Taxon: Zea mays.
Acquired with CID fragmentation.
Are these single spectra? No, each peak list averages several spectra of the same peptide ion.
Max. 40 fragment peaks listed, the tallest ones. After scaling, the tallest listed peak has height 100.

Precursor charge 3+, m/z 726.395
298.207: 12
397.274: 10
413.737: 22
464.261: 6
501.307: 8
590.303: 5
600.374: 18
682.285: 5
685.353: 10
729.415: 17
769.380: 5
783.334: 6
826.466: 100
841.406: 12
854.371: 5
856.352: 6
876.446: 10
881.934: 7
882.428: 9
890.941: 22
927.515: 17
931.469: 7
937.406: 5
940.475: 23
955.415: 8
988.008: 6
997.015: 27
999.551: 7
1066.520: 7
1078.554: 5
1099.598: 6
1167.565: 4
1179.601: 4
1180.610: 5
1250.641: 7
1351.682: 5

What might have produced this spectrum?
AILVVSGHWDTATPEVNVIR (confidence 99%)

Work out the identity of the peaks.
298.207 = b3, 397.274 = b4, 413.737 = y7^2, 464.261 = y8^2, 501.307 = y4, 590.303 = b11^2, 600.374 = y5, 729.415 = y6, 769.380 = y13^2, 826.466 = y7, 841.406 = y15^2, 881.934 = y16-H2O^2, 882.428 = y16-NH3^2, 890.941 = y16^2, 927.515 = y8, 931.469 = y17-H2O^2, 940.475 = y17^2, 988.008 = y18-H2O^2, 997.015 = y18^2, 1078.554 = b10, 1099.598 = y10, 1179.601 = b11, 1180.610 = b11 iso1, 1250.641 = b12, 1351.682 = b13

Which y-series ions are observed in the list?
y4, y5, y6, y7, y8, y10, y13, y15, y16, y17 and y18.

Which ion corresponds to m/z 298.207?
The ion observed at m/z 298.207 is b3. It represents the first 3 residues (AIL), charge 1+.

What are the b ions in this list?
b3, b4, b10, b11, b12 and b13.